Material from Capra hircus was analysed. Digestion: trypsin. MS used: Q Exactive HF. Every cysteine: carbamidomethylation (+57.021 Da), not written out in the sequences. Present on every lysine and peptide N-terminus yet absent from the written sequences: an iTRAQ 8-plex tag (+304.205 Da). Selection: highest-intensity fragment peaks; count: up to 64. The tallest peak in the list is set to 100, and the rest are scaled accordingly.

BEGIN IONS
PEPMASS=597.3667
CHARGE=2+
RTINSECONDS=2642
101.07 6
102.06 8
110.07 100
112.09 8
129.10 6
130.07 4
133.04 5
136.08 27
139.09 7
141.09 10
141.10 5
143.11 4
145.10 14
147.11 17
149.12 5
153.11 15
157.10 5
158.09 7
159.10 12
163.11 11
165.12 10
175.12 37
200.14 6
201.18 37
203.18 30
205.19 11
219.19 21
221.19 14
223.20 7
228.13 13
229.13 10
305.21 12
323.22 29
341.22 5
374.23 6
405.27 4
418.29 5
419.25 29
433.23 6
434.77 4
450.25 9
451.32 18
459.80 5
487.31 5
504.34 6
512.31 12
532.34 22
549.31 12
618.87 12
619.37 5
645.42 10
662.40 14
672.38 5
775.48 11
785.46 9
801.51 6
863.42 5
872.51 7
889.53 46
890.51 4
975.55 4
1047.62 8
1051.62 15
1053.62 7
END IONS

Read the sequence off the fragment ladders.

Precursor record: m/z 597.3667 | charge 2+ | neutral mass 1192.719 Da.

y series, read from the C-terminus, beginning at water plus a proton (19.018):
y1 175.12: +156.10 = R
y(n) 450.25: +275.13 = a gap that fits F + Q (order open)
y(n) 549.31: +99.06 = V
y(n) 662.40: +113.09 = L/I
y(n) 775.48: +113.08 = L/I
Mass difference, last y ion to MH+: 418.25 = N with the terminal +304.21

b fragments, read from the N-terminus, starting with one proton (1.007):
b1 419.25: +418.24 = N with the terminal +304.21
b2 532.34: +113.09 = L/I
b3 645.42: +113.08 = L/I
b(n) 801.51: +156.09 = a gap that fits R, or G + V (order open)
The whole peptide (MH+ - H2O) lies 374.21 above the last b ion, matching a gap, not read here

Given the precursor mass, the b ion at 801.51 and the y ion at 450.25 break bonds that are 57.03 apart: G
Given the precursor mass, the b ion at 801.51 and the y ion at 175.12 break bonds that are 218.10 apart: a gap that fits A + F (order open)

Sequence with mass gaps: NLLVG<218.10>R. Read L as L or I.

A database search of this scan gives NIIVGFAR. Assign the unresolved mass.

FA weighs 218.106, for the gap of 218.10.
The peptide's calculated mass is 1192.723 Da.

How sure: 0.99
Assignments:
175.12	y1
419.25	b1
532.34	b2
662.40	y6
305.21	cleaved tag
549.31	y5
775.48	y7
229.13	y2-NH3
645.42	b3
450.25	y4
112.09	imm(R-NH3)
158.09	y1-NH3
801.51	b5
433.23	y4-NH3
504.34	a2